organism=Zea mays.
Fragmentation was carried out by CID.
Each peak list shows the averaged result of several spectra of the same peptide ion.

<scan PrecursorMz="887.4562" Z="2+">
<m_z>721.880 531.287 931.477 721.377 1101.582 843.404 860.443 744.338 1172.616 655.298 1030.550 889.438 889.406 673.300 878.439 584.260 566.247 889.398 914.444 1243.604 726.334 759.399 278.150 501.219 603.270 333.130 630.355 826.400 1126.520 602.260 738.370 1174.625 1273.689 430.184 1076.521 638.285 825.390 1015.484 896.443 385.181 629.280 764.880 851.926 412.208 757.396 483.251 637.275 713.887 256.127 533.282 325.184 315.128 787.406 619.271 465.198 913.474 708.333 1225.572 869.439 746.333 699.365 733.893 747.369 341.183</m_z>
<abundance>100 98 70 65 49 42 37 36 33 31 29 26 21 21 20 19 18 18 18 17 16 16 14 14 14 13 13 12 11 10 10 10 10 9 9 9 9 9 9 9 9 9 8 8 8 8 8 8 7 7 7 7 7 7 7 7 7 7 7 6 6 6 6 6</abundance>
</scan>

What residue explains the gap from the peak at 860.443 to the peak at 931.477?
They sit 71.034 apart, and that matches alanine (A) (residue mass 71.037).

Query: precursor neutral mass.
1772.898 Da, obtained as 2 × (m/z − 1.00728).

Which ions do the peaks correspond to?
y2 at 278.150, y5 at 531.287, y6 at 630.355, y7 at 759.399, y8 at 860.443, y9 at 931.477, y10 at 1030.550, y11 at 1101.582, y12 at 1172.616, y13 at 1273.689, y15²⁺ at 721.377, y16²⁺ at 764.880, y18²⁺ at 851.926, b4 at 333.130, b5 at 430.184, b6 at 501.219, b7 at 602.260, b8 at 673.300, b9 at 744.338, b10 at 843.404, b11 at 914.444, b12 at 1015.484, b14 at 1243.604, y9-H2O at 913.474, b4-H2O at 315.128, b7-H2O at 584.260, b8-H2O at 655.298, b9-H2O at 726.334, b10-H2O at 825.390, b11-H2O at 896.443, b13-H2O at 1126.520, b14-H2O at 1225.572, precursor-H2O²⁺ at 878.439, int SPA at 256.127, int PGVM at 385.181, int PATAA at 412.208, y15²⁺ isotope at 721.880

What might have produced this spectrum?
ASSSPATAAVATEVPGVMK [confident]